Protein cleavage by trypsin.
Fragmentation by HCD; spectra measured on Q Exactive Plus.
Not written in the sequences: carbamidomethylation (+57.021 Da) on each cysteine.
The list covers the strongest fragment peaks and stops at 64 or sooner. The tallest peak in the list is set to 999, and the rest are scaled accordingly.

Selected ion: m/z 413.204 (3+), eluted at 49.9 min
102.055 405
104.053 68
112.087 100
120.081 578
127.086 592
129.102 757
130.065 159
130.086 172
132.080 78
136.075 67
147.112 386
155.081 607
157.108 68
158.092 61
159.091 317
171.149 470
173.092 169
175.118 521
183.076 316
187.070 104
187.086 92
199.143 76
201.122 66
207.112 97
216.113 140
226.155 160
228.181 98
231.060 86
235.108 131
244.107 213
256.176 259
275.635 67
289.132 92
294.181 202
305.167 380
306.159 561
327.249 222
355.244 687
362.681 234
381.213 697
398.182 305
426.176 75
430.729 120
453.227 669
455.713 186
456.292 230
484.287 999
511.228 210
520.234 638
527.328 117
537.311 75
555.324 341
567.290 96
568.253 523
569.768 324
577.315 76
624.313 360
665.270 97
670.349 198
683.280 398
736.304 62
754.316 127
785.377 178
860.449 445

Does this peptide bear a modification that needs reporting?
The answer is no.

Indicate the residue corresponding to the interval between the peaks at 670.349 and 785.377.
A gap of 115.028 fits aspartate (D), residue mass 115.027.

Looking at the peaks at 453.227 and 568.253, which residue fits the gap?
The peaks are 115.026 apart, matching aspartate (D) with residue mass 115.027.

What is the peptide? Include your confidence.
1. RVVEADDFMR 99%

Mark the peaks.
y1 175.12
y2 306.16
y3 453.23
y4 568.25
y5 683.28
y6 754.32
b2 256.18
b3 355.24
b4 484.29
b5 555.32
b6 670.35
b7 785.38
y1-H2O 157.11
y1-NH3 158.09
y2-NH3 289.13
y5-H2O 665.27
y6-H2O 736.30
b2-NH3 2+ 120.08
b5-H2O 537.31
a2 228.18
a3 327.25
a4 456.29
a5 527.33
Imm-E 102.06
Imm-M 104.05
Imm-R-NH3 112.09

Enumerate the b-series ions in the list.
b2, b3, b4, b5, b6 and b7.

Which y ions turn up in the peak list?
y1, y2, y3, y4, y5 and y6.

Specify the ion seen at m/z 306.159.
The ion y2 accounts for m/z 306.159: the last 2 residues (MR), charge 1+.

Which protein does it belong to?
glycerate dehydrogenase (AXG93_3384s1960, A0A176WGK2), residues 191 to 200.